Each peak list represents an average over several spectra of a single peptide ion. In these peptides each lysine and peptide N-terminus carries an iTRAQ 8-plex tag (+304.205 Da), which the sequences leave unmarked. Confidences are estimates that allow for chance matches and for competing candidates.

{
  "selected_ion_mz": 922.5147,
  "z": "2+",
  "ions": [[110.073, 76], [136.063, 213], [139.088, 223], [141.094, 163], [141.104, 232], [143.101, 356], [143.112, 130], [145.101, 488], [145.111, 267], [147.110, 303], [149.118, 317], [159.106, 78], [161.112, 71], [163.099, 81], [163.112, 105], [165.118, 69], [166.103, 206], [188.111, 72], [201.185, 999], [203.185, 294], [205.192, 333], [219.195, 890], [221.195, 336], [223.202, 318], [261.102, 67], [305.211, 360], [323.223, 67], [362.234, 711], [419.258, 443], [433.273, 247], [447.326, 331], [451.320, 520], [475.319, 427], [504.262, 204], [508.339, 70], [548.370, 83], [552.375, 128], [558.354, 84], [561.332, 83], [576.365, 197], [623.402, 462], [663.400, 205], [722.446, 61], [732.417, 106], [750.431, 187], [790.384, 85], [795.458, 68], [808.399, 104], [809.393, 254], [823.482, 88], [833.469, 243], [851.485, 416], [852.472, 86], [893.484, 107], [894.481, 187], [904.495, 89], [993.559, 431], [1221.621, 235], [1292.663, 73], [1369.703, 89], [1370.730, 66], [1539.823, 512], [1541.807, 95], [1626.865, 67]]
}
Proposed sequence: GLTSSTPTGDATK
Match probability: 0.99
PTMs: only the fixed ones
Molecular formula: C64[13C]14H134N20[15N]2O28
Explained intensity: 37%
Protein: Acyl-coenzyme A dehydrogenase (fadE, Q47146)
Residues: 561-573
Organism: Escherichia coli
Residues the ladder does not order: P7-T8, G9-D10
Fragment annotation: y1 +K at 451.320; y2 +T at 552.375; y3 +A at 623.402; y5 +GD at 795.458; y7 +PT at 993.559; y11 at 1369.703; b1 +G at 362.234; b2 +L at 475.319; b3 +T at 576.365; b4 +S at 663.400; b5 +S at 750.431; b6 +T at 851.485; b10 at 1221.621; b11 +A at 1292.663; b3-H2O at 558.354; b5-H2O at 732.417; b6-H2O at 833.469; a2 at 447.326; a3 at 548.370; a5 at 722.446; a6 at 823.482; tag ion at 305.211

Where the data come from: The specimen is from Escherichia coli. How were the ions fragmented? By HCD.